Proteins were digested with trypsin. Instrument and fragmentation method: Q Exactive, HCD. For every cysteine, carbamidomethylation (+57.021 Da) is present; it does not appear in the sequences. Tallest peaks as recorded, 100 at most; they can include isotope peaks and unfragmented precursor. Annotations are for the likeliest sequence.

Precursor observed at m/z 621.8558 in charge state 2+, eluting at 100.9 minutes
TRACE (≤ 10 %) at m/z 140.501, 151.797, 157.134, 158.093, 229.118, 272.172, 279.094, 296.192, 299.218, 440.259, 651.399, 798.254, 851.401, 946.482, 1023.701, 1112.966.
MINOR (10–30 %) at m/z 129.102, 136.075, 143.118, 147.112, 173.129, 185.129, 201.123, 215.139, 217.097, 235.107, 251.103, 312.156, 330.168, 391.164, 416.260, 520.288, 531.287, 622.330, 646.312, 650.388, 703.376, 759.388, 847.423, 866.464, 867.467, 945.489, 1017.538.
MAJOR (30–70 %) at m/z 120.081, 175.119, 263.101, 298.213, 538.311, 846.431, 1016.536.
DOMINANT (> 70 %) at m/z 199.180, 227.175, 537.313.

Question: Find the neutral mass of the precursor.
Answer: The calculation (m/z − 1.00728) × 2 returns 1241.697 Da.

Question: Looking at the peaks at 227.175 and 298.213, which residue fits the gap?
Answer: The residue mass of alanine (A) is 71.037, which matches the gap of 71.038.

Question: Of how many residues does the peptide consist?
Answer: Length: 11 residues.

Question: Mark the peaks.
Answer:
- 175.119: y1
- 416.260: y3
- 531.287: y4
- 646.312: y5
- 846.431: y7
- 945.489: y8
- 1016.536: y9
- 227.175: b2
- 298.213: b3
- 158.093: y1-17
- 199.180: a2
- 157.134: internal-LA-28
- 173.129: internal-SL-28
- 185.129: internal-LA
- 201.123: internal-SL
- 229.118: internal-LD
- 299.218: b3 M+1
- 1017.538: y9 M+1

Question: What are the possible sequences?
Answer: ILAVSLDDLQR - high

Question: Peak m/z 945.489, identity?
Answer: mz=945.489; ion=y8; description=the last 8 residues (VSLDDLQR), charge 1+

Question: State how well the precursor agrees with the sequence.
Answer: By calculation the m/z is 621.8563, which means an error of -0.7 ppm.

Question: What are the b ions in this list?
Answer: b2 and b3.

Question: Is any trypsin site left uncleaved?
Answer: No missed sites.